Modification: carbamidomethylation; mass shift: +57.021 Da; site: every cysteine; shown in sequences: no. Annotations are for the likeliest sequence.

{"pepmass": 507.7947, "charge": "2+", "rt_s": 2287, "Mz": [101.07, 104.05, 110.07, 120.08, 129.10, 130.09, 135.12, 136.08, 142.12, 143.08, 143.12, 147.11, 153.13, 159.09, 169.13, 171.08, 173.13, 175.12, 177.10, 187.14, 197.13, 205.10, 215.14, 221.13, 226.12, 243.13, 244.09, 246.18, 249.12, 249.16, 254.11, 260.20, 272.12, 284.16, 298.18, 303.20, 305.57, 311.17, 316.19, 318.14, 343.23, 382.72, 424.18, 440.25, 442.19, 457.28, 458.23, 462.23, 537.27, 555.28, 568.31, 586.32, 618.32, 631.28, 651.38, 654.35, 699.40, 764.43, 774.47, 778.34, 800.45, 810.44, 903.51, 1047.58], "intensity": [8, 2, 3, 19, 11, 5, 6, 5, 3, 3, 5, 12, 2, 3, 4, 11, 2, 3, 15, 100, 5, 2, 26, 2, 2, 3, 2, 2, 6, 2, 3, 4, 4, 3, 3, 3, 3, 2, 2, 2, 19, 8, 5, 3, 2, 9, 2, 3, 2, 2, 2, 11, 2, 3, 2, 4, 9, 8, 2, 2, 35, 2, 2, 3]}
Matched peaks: 147.11 (y1 +K), 246.18 (y2 +V), 343.23 (y3 +P), 457.28 (y4 +N), 586.32 (y5 +E), 699.40 (y6 +L), 800.45 (y7 +T), 215.14 (b2 +TL), 316.19 (b3 +T), 129.10 (y1-H2O), 130.09 (y1-NH3), 440.25 (y4-NH3), 568.31 (y5-H2O), 197.13 (b2-H2O), 298.18 (b3-H2O), 654.35 (b6-H2O), 187.14 (a2), 243.13 (internal-LE), 244.09 (internal-EN), 311.17 (internal-NPV), 458.23 (internal-TLEN)
Proposed peptide: TLTLENPVK
Confidence in the match: 0.99
Mods: none | Chemical formula: C45H79N11O15 | Error: -0.9 ppm | Share of listed intensity explained: 60% | Backbone bonds with an ion: 7 of 8 | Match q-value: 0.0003 | Protein's organism: Mus musculus | Measured neutral mass: 1013.575 Da | Peptide ends: one end was not made by the enzyme | Residues whose order the peaks leave open: T1-L2

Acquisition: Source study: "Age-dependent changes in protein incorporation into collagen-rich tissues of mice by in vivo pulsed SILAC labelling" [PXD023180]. In terms of species, the sample is from Mus musculus. Male mice were fed a heavy-lysine SILAC diet for 3-week pulses at different ages (weaning to 7 weeks, with or without a 3-week light chase; 12–15 weeks; 42–45 weeks). The study measured new protein incorporation into cartilage, bone, skin and plasma to follow proteome turnover during skeletal growth and ageing. Experimental condition: treatment: pulsed SILAC heavy lysine diet. enzyme=trypsin. The fragmentation method was HCD.